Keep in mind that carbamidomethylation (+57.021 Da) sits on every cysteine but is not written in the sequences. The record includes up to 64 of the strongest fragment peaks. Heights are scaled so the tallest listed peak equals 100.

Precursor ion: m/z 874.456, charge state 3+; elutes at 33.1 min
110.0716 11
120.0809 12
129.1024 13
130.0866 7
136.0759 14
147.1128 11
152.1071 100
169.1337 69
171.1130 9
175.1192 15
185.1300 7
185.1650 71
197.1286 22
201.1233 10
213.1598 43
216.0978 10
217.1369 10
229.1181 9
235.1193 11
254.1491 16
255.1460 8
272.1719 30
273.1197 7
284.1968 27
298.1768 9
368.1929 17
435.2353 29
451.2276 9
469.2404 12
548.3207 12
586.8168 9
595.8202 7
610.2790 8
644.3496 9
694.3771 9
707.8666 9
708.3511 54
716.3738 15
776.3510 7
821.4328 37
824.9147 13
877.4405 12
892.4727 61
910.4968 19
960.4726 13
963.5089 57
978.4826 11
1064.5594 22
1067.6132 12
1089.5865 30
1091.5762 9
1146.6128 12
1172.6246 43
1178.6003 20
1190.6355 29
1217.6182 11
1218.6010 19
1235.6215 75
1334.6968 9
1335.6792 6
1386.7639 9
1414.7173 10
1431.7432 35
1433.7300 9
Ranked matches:
1) VIALCHQAK[Crotonyl]TPVGNTAAICIYPR, fairly high
Molecular formula: C116H189N33O32S2 | Calculated mass: 2620.3618 Da | Intensity explained: 75% | Source protein: Deoxyribose-phosphate aldolase (deoC, Q8XB36) | Taxon: Escherichia coli | Observed mass: 2620.346 Da | Order taken from the database: V1-I2, L4-H6, Q7-K9
Fragment assignments: {"y_1": 175.1192, "y_2": 272.1719, "y_3": 435.2353, "y_4": 548.3207, "y_5": 708.3511, "y_6": 821.4328, "y_7": 892.4727, "y_8": 963.5089, "y_9": 1064.5594, "y_10": 1178.6003, "y_11": 1235.6215, "y_12": 1334.6968, "y_13": 1431.7432, "y_13 2+": 716.3738, "b_2": 213.1598, "b_3": 284.1968, "b_6": 694.3771, "b_9": 1089.5865, "b_10": 1190.6355, "b_10 2+": 595.8202, "b_11 2+": 644.3496, "b_12": 1386.7639, "y_2-NH3": 255.1460, "y_11-H2O": 1217.6182, "y_11-NH3": 1218.6010, "y_13-NH3": 1414.7173, "y_13-NH3 2+": 707.8666, "b_10-H2O": 1172.6246, "b_10-H2O 2+": 586.8168, "a_2": 185.1650, "internal-PV-CO": 169.1337, "internal-IA": 185.1300, "internal-PV": 197.1286, "internal-NT": 216.0978, "internal-PVG": 254.1491, "internal-GNT": 273.1197, "internal-K[Crotonyl]T": 298.1768, "internal-PVGN": 368.1929, "internal-PVGNT": 469.2404, "immonium H": 110.0716, "immonium Y": 136.0759}

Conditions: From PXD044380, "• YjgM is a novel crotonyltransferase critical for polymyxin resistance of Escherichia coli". The analysed material came from Escherichia coli. Sample details: material: whole-cell protein; genotype: wild type; extract: crotonyl-lysine peptide enrichment. Proteolytic enzyme: trypsin. Spectra from Q Exactive, fragmentation method HCD.